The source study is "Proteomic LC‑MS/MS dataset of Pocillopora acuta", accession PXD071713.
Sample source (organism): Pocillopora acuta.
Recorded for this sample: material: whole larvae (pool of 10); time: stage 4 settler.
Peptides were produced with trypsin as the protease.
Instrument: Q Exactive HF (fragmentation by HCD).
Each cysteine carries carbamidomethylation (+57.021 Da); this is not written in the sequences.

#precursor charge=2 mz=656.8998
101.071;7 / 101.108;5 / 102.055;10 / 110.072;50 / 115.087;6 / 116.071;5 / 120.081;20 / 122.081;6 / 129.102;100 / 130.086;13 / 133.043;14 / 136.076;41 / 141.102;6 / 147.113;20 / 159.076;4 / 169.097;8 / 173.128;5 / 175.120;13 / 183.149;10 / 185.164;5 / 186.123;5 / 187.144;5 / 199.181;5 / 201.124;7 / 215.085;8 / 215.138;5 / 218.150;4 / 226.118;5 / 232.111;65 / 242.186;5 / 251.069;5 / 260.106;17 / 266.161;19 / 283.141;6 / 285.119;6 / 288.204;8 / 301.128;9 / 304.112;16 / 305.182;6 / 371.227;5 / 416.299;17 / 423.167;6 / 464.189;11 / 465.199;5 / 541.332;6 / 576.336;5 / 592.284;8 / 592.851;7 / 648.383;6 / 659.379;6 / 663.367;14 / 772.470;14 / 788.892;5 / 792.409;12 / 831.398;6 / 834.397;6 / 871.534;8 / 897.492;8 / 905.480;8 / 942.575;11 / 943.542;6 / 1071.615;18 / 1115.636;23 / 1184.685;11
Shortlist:
- KLEAVIQDLRK - almost certain
PTMs: none
Chemical formula: C58H105N17O17
Monoisotopic mass: 1311.7874 Da
Precursor error: -1.8 ppm
Explained intensity: 35%
Bonds covered: 8 of 10
Annotated peaks:
mz,ion
101.071,imm(Q)
101.108,a1
102.055,imm(E)
129.102,y1-H2O
130.086,y1-NH3
147.113,y1
242.186,b2
371.227,b3
416.299,y3
541.332,b5
592.851,y10²⁺
648.383,precursor-NH3²⁺
659.379,y5
772.470,y6
871.534,y7
897.492,b8
942.575,y8
1071.615,y9
1184.685,y10
Further peaks fit a co-eluting peptide: CVYYHKPLLESGTLGTK (3+), giving b2 260.106, y3 305.182, b3 423.167, y6 576.336, y7 663.367, y8 792.409